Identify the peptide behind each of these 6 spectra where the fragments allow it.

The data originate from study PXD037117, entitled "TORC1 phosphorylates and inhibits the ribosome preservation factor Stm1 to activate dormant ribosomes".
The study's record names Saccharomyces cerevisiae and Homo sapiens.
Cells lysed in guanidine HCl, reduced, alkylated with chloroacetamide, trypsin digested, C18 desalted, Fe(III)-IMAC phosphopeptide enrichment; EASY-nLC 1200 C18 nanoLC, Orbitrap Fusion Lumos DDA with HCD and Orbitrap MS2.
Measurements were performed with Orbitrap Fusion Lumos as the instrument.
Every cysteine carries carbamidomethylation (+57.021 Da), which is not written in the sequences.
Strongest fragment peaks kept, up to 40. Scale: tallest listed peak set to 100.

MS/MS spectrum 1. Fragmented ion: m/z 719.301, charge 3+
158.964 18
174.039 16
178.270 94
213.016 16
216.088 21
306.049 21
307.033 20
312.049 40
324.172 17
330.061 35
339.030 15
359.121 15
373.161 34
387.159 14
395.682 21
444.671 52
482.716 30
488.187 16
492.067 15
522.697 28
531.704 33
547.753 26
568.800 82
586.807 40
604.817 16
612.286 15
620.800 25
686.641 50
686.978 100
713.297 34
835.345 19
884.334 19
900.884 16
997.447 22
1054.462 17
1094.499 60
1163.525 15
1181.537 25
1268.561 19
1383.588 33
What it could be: no reliable match

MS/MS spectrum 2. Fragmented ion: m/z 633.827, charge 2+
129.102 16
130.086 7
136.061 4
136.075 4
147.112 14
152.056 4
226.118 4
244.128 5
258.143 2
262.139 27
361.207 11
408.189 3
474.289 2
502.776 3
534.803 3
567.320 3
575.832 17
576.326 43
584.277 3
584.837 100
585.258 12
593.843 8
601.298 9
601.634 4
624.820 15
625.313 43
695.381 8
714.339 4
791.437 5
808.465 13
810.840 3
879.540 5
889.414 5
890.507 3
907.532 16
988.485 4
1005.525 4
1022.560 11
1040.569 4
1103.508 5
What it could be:
1. QERVS[Phospho]LLVDK, very strong
Theoretical neutral mass: 1265.6381 Da | Explained intensity: 67% | Cleavages seen: 4 of 9
Fragment annotation: y1 (147.112), y2 (262.139), y3 (361.207), y4 (474.289), y1-H2O (129.102), y1-NH3 (130.086), y2-H2O (244.128), b6-H3PO4 (695.381), b7-H3PO4 (808.465), b7-NH3 (889.414), b8-H3PO4 (907.532), b8-NH3 (988.485), b9-H3PO4 (1022.560), b9-NH3 (1103.508), precursor-H3PO4++ (584.837), precursor-H2O++ (624.820), precursor-NH3++ (625.313)

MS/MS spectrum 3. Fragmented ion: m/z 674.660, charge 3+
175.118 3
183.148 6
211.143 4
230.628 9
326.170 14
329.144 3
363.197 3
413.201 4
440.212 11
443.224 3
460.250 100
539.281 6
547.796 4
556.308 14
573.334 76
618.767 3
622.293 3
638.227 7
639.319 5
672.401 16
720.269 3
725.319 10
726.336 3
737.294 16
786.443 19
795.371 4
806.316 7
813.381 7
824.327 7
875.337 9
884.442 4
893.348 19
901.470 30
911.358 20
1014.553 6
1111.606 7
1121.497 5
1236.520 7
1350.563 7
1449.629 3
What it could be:
1. KNS[Phospho]NNVSSPLDNVIPTSR, very strong
Theoretical neutral mass: 2020.9579 Da | Explained intensity: 96% | Cleavages seen: 12 of 17
Fragment annotation: y1 (175.118), y3 (363.197), y4 (460.250), y4++ (230.628), y5 (573.334), y6 (672.401), y7 (786.443), y8 (901.470), y9 (1014.553), y10 (1111.606), y10++ (556.308), b5 (638.227), b6 (737.294), b7 (824.327), b8 (911.358), b10 (1121.497), b11 (1236.520), b11++ (618.767), b12 (1350.563), b13 (1449.629), b13++ (725.319), y4-NH3 (443.224), y8-NH3 (884.442), y10-NH3++ (547.796), b6-H3PO4 (639.319), b6-NH3 (720.269), b7-H2O (806.316), b8-H3PO4 (813.381), b8-H2O (893.348), internal PL-CO (183.148), internal PL (211.143), internal PLD (326.170), internal DNV (329.144), internal SPLD (413.201), internal PLDN (440.212), internal PLDNV (539.281)

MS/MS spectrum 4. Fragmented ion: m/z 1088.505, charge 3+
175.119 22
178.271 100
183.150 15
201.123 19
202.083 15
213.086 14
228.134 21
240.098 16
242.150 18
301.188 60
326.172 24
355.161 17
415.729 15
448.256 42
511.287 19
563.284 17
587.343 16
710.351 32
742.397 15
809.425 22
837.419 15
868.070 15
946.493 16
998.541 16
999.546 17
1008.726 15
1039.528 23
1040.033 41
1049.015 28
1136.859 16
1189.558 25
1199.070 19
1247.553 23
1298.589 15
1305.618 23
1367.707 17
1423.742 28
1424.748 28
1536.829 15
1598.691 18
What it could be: unassigned

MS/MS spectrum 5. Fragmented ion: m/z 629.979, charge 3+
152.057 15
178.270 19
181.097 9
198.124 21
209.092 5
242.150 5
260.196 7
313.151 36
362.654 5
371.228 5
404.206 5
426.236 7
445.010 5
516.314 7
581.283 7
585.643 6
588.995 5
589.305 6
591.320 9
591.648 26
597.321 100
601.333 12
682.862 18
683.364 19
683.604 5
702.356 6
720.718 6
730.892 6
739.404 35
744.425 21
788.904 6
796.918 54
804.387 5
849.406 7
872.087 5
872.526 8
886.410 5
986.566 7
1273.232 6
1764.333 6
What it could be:
1. S[Phospho]KDLYSQNKDLQQLK, very strong
Theoretical neutral mass: 1886.9139 Da | Explained intensity: 69% | Cleavages seen: 9 of 14
Fragment annotation: y2 (260.196), y4 (516.314), y6 (744.425), y7 (872.526), y8 (986.566), y10++ (601.333), y11++ (682.862), y12++ (739.404), y13++ (796.918), y3-NH3 (371.228), y12-NH3++ (730.892), b2-H3PO4 (198.124), b3-H3PO4 (313.151), b4-H3PO4 (426.236), b7-H3PO4 (804.387), b10-H3PO4++ (581.283), precursor-H3PO4+++ (597.321), internal LQ (242.150), y11++ isotope (683.364)

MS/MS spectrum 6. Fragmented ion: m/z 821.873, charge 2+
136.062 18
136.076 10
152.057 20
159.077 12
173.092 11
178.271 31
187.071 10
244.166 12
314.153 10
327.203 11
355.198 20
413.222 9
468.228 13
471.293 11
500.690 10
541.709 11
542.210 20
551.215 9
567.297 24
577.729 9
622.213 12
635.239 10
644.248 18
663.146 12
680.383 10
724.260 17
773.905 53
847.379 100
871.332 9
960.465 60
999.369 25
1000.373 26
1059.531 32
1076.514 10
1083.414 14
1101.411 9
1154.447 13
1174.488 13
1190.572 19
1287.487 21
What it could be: no confident match